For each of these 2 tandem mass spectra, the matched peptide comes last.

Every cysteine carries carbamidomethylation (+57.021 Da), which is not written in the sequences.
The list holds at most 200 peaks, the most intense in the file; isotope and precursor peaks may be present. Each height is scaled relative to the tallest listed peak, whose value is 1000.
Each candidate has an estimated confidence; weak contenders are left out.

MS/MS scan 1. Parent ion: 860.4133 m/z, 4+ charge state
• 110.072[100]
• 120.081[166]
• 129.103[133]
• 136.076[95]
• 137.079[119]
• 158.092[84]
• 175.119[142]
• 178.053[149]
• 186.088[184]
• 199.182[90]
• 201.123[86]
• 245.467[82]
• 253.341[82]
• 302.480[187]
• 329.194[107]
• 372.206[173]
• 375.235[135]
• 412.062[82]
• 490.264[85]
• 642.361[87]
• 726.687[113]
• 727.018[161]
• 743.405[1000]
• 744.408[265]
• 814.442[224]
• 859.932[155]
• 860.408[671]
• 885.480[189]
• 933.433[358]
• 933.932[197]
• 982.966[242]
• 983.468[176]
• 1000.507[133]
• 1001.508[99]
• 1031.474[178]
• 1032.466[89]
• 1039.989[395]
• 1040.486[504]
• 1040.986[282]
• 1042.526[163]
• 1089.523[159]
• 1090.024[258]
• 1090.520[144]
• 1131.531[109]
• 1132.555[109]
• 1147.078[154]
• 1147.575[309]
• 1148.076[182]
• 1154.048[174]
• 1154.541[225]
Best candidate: KNHEEEMNALRGQVGGDVNVEMDAAPGVDLSR selected as M+1 (90%)
Mods: none; Matched intensity: 66%; Order not fixed by the main ion series: K1-D17, P26-V28, L30-S31
Ions assigned: 110.072 (H immonium), 158.092 (y1-NH3), 175.119 (y1), 186.088 (internal-NA), 201.123 (internal-LS), 372.206 (y7++), 375.235 (y3), 490.264 (y4), 726.687 (b20+++), 727.018 (b20+++ isotope), 743.405 (y7), 744.408 (y7 isotope), 814.442 (y8), 885.480 (y9), 933.433 (b17++), 933.932 (b17++ isotope), 982.966 (b18++), 983.468 (b18++ isotope), 1000.507 (y10), 1001.508 (y10 isotope), 1031.474 (b19-NH3++), 1039.989 (b19++), 1040.486 (b19++ isotope), 1040.986 (b19++ 2nd isotope), 1089.523 (b20++), 1090.024 (b20++ isotope), 1090.520 (b20++ 2nd isotope), 1154.048 (b21++), 1154.541 (b21++ isotope)

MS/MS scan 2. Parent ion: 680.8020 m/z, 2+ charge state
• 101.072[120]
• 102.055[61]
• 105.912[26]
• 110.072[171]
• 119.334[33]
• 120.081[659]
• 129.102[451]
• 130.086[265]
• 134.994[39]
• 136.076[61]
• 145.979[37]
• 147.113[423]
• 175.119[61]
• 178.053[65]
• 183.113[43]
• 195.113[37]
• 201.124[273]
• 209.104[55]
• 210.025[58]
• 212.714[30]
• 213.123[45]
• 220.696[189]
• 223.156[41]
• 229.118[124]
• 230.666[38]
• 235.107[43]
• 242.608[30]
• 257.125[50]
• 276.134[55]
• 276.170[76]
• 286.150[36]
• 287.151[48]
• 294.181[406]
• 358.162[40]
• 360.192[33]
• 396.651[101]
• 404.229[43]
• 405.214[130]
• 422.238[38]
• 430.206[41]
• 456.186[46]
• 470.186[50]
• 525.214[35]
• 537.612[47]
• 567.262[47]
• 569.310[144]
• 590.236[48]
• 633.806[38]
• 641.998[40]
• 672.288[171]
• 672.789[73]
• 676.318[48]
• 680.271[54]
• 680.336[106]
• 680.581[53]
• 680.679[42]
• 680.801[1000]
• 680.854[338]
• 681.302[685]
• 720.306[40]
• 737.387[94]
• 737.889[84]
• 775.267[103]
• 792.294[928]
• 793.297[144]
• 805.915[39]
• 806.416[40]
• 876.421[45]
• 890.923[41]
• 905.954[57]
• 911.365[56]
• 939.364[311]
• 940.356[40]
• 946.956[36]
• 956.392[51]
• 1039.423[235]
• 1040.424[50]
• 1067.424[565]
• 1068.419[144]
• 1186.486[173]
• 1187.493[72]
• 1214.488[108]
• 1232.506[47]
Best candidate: REGSCSDFQFK (99%)
Mods: only the fixed ones; Error: +1.2 ppm; Matched intensity: 72%; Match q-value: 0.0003; Protein match: Protein POF1B (POF1B, Q8WVV4); Taxon: Homo sapiens; Order not fixed by the main ion series: R1-E2, G3-S4, S6-D7
Ions assigned: 101.072 (Q immonium), 102.055 (E immonium), 120.081 (F immonium), 129.102 (y1-H2O), 130.086 (y1-NH3), 147.113 (y1), 276.134 (internal-FQ), 276.170 (y2-H2O), 286.150 (b2), 294.181 (y2), 396.651 (b7++), 404.229 (y3-H2O), 405.214 (y3-NH3), 422.238 (y3), 430.206 (b4), 470.186 (b8++), 525.214 (b9-H2O++), 569.310 (y4), 590.236 (b5), 672.288 (precursor-NH3++), 672.789 (precursor-NH3++ isotope), 680.801 (precursor++), 681.302 (precursor++ isotope), 775.267 (b7-NH3), 792.294 (b7), 793.297 (b7 isotope), 911.365 (a8), 939.364 (b8), 1039.423 (a9), 1040.424 (a9 isotope), 1067.424 (b9), 1068.419 (b9 isotope), 1186.486 (y10-H2O), 1187.493 (y10-H2O isotope), 1214.488 (b10)

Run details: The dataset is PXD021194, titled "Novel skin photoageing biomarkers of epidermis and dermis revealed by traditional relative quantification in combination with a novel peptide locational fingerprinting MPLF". Source species: Homo sapiens. The proteins had been digested by trypsin. Instrument = Q Exactive; fragmentation = HCD.